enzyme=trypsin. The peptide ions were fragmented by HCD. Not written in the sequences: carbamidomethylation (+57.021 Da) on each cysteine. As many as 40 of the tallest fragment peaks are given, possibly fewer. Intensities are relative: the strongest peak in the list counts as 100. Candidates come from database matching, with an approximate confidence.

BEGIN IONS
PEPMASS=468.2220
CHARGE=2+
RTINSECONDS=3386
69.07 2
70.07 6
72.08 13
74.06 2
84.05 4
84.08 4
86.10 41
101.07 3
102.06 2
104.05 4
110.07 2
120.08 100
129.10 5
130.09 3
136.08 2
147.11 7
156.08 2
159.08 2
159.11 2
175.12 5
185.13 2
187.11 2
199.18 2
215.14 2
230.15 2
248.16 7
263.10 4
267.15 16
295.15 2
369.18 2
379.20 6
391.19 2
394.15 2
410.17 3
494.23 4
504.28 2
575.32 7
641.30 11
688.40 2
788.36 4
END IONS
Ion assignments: 120.08 is F immonium, 267.15 is a2, 641.30 is y5, 248.16 is y2, 147.11 is y1, 379.20 is y3, 129.10 is y1-H2O, 494.23 is y4, 263.10 is internal FD, 84.08 is K-NH3 immonium, 104.05 is M immonium, 788.36 is y6, 410.17 is internal FFD, 130.09 is y1-NH3, 295.15 is b2, 74.06 is T immonium, 230.15 is y2-H2O, 394.15 is internal FDM
Best match: FFFDMTK (high)
Formula: C46H62N8O11S | Error: +3.8 ppm | Backbone bonds with an ion: 6 of 6